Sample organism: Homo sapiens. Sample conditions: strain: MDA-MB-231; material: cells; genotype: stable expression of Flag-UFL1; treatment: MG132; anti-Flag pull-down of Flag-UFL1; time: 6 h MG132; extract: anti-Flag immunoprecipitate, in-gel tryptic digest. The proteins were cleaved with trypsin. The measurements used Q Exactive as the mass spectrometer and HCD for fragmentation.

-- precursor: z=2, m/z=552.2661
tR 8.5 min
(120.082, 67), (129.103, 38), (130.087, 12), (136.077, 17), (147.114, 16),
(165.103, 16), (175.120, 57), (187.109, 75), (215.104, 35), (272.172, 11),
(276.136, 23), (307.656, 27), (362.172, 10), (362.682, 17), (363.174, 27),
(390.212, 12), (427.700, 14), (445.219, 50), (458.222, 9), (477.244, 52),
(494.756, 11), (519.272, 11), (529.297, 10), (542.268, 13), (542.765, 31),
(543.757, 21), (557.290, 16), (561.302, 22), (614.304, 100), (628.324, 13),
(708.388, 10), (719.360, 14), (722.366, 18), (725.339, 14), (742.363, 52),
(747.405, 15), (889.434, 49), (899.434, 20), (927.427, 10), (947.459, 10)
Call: DVFQHSQSR
Confidence: confident
Other contenders: none in contention
Modified residues: none; Molecular formula: C46H70N16O16; Calculated mass: 1102.5156 Da; Error: +1.9 ppm; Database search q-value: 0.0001; Species: Homo sapiens; Measured neutral mass: 1102.518 Da
Assigned peaks: {"y1": 175.120, "y3": 390.212, "y4": 477.244, "y5": 614.304, "y5²⁺": 307.656, "y6": 742.363, "y7": 889.434, "y7²⁺": 445.219, "y8²⁺": 494.756, "b2": 215.104, "b3": 362.172, "y6-NH3": 725.339, "y6-H2O²⁺": 362.682, "y6-NH3²⁺": 363.174, "a2": 187.109, "prec-NH3²⁺": 543.757, "internal-FQ": 276.136, "immonium F": 120.082}